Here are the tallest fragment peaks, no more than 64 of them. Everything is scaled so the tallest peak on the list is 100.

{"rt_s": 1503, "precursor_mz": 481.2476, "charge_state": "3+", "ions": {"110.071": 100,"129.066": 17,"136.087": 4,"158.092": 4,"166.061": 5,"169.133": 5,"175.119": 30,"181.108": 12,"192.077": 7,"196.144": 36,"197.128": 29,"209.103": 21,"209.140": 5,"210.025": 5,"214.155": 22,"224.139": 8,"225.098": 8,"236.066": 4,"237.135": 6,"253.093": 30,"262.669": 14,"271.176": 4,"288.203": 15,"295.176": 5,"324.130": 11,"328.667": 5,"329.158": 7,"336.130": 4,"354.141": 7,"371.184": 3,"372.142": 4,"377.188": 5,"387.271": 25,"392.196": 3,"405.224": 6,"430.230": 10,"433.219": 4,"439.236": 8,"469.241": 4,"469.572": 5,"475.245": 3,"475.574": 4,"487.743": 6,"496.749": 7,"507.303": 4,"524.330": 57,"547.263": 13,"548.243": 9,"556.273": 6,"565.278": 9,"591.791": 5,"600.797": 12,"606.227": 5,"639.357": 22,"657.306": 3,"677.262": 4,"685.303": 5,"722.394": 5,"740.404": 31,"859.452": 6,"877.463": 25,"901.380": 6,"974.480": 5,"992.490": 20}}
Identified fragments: 175.12 = y1+ | 288.20 = y2+ | 387.27 = y3+ | 524.33 = y4+ | 262.67 = y4++ | 639.36 = y5+ | 740.40 = y6+ | 877.46 = y7+ | 439.24 = y7++ | 992.49 = y8+ | 496.75 = y8++ | 377.19 = y9+++ | 600.80 = y10++ | 565.28 = b5+ | 158.09 = y1-NH3+ | 271.18 = y2-NH3+ | 507.30 = y4-NH3+ | 722.39 = y6-H2O+ | 859.45 = y7-H2O+ | 430.23 = y7-H2O++ | 974.48 = y8-H2O+ | 487.74 = y8-H2O++ | 556.27 = y9-H2O++ | 591.79 = y10-H2O++ | 224.14 = b2-H2O+ | 295.18 = b3-H2O+ | 433.22 = b4-NH3+ | 547.26 = b5-H2O+ | 548.24 = b5-NH3+ | 685.30 = b6-NH3+ | 901.38 = b8-NH3+ | 214.16 = a2+ | 475.25 = precursor-H2O+++ | 475.57 = precursor-NH3+++ | 181.11 = internal AH-CO | 209.10 = internal AH | 209.14 = internal HV-CO | 225.10 = internal HD-CO | 237.14 = internal HV | 253.09 = internal HD | 324.13 = internal AHD | 336.13 = internal DHT-H2O | 354.14 = internal DHT | 110.07 = immonium H
Ranked matches:
- QIAHDHTDHVIR - firm
Modified residues: none | Theoretical neutral mass: 1440.7222 Da | Explained intensity: 79% | From protein: Cytochrome P450 4B1 (Cyp4b1, Q64462) | Residues: 251-262 | Precursor neutral mass: 1440.721 Da | Cleavage: one end was not made by the enzyme | Order not fixed by the main ion series: Q1-I2

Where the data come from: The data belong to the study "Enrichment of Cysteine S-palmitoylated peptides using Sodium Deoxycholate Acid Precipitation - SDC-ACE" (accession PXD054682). The study's record names Acyrthosiphon pisum and Mus musculus. Carbonate membrane enrichment, NEM blocking of free cysteines, Lys-C/trypsin digestion, TMTpro labelling, SDC acid precipitation, DTT de-palmitoylation and iodoacetamide alkylation, high-pH RP fractionation into 20 fractions; nanoLC C18, Orbitrap Exploris 480, HCD. Sample conditions: material: tissue membrane protein fraction (pooled TMT mix of six tissues); tmt channels: kidney, heart, brain, liver, brown adipose tissue, white adipose tissue (2 replicates each), tissue mixture; extract: SDC-ACE enriched de-palmitoylated peptides; method: TMTpro labelling, high pH RP fractionation, Orbitrap Exploris 480, HCD; fraction: high pH fraction 03. The proteins were cleaved with trypsin. Ion dissociation was performed by HCD.